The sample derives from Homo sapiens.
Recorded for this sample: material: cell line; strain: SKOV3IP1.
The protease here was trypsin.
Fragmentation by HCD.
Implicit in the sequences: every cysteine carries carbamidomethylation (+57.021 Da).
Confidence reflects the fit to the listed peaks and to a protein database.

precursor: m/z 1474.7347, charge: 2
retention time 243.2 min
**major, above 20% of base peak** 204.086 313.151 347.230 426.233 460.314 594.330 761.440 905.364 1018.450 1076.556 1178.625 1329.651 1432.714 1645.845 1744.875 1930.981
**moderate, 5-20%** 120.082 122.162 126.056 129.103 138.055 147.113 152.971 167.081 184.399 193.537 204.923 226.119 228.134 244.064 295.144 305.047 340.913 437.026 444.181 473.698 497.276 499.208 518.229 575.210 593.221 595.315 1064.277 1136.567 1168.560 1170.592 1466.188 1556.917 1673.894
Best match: ASSTDMPSQISVVNVDQLWEDSVLTVK - probable
Modifications: none
Molecular formula: C127H206N32O46S
Cleavages seen: 10 of 26
Species: Homo sapiens
Precursor neutral mass: 2947.455 Da
Explained peaks:
y1: 147.113
y3: 347.230
y4: 460.314
y7: 761.440
y9: 1076.556
y12: 1432.714
y14: 1645.845
y17: 1930.981
y21++: 1178.625
b6: 593.221
b9: 905.364
b10: 1018.450
y1-H2O: 129.103
b5-H2O: 444.181
b6-H2O: 575.210
internal-PSQ: 313.151
internal-PSQI: 426.233